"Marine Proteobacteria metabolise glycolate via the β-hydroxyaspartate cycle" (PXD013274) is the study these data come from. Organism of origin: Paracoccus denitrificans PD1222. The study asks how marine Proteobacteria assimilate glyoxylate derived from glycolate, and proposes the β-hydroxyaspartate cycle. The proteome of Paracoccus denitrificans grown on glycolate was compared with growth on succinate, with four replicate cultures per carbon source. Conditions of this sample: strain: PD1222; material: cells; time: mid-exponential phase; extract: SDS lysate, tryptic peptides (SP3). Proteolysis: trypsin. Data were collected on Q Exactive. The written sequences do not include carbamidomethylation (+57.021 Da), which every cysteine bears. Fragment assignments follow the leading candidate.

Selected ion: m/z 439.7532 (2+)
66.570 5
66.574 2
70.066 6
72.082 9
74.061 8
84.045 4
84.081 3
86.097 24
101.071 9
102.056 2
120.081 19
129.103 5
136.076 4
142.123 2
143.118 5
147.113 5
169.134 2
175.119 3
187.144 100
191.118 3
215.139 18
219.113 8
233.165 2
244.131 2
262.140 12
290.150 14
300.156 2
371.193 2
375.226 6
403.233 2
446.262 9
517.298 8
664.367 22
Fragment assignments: {"147.113": "y1 +K", "262.140": "y2 +D", "375.226": "y3 +L", "446.262": "y4 +A", "517.298": "y5 +A", "664.367": "y6 +F", "215.139": "b2 +TL", "129.103": "y1-H2O", "244.131": "y2-H2O", "74.061": "a1", "187.144": "a2", "191.118": "FA-CO internal", "219.113": "FA internal", "290.150": "FAA internal", "300.156": "ALD internal", "371.193": "AALD internal", "403.233": "LFAA internal", "84.081": "Imm-K-NH3", "86.097": "Imm-L/I", "120.081": "Imm-F"}
Peptide: TLFAALDK
Confidence: high
Monoisotopic mass: 877.4909 Da; Cleavages seen: 6 of 7; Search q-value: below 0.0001; Protein: Glycine--tRNA ligase beta subunit (glyS, A1AZF8); Protein positions: 608-615; Taxon: Paracoccus denitrificans; Precursor neutral mass: 877.492 Da